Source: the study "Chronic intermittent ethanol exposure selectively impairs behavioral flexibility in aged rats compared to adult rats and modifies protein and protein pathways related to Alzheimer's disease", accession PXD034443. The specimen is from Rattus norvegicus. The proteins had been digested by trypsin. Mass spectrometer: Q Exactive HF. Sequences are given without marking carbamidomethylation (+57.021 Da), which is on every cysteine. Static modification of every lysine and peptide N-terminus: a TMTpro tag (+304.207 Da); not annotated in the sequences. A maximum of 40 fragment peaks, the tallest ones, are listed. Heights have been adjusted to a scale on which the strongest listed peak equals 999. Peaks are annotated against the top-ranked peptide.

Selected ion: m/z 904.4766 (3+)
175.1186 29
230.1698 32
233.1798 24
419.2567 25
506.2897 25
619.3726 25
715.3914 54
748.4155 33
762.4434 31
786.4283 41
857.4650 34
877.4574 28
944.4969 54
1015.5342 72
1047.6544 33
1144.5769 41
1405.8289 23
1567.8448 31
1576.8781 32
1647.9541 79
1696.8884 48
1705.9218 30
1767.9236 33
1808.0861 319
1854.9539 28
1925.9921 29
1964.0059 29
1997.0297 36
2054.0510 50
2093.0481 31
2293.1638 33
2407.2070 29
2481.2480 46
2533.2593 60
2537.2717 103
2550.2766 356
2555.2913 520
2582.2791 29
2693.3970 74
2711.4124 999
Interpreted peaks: 175.12 = y1, 715.39 = y6, 786.43 = y7, 857.47 = y8, 944.50 = y9, 1015.53 = y10, 1144.58 = y11, 1576.88 = y12, 1705.92 = y13, 1964.01 = y15, 2093.05 = y16, 2293.16 = y18, 419.26 = b1, 506.29 = b2, 619.37 = b3, 748.42 = b4, 877.46 = b5, 1567.84 = b8, 1696.89 = b9, 1767.92 = b10, 1854.95 = b11, 1925.99 = b12, 1997.03 = b13, 2054.05 = b14, 2711.41 = parent
Suggested sequence: NSIEEEEKEASAAGPIICR 99%
Mods: only the fixed ones | Formula: C102[13C]14H193N27[15N]4O40S | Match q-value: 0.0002 | Taxon: Rattus norvegicus